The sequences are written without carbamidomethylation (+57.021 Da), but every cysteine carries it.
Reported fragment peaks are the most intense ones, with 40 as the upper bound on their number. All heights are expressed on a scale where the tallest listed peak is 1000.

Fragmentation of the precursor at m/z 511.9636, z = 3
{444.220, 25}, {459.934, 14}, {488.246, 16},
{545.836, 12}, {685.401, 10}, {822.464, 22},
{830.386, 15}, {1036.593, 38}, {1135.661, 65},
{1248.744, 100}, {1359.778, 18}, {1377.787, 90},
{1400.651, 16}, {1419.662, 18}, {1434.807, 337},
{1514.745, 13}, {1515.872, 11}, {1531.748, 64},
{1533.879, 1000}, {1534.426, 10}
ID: VGELVK(+86.04)HLKPGDR [probable]
Formula: C68H116N20O20
Monoisotopic mass: 1532.8675 Da
Error: +1.0 ppm
Share of listed intensity explained: 90%
Bond coverage: 8 of 12
Protein: Sorbitol dehydrogenase (Sord, Q64442)
Precursor neutral mass: 1532.869 Da
Residues whose order the peaks leave open: L8-K9, P10-R13
Interpreted peaks: 444.22 = y4; 459.93 = y11+++; 545.84 = b9++; 685.40 = y6; 822.46 = y7; 1036.59 = y8; 1135.66 = y9; 1248.74 = y10; 1377.79 = y11; 1434.81 = y12; 1533.88 = prec

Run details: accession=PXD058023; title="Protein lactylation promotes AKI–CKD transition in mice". Organism(s): Mus musculus. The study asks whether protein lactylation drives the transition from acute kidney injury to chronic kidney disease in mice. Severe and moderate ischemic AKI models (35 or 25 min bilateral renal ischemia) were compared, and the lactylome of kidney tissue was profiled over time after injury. The sample: material: kidney. Proteolysis: trypsin. MS/MS acquired on timsTOF Pro. Where isotope peaks gave a fragment's charge, it was converted to its singly charged m/z.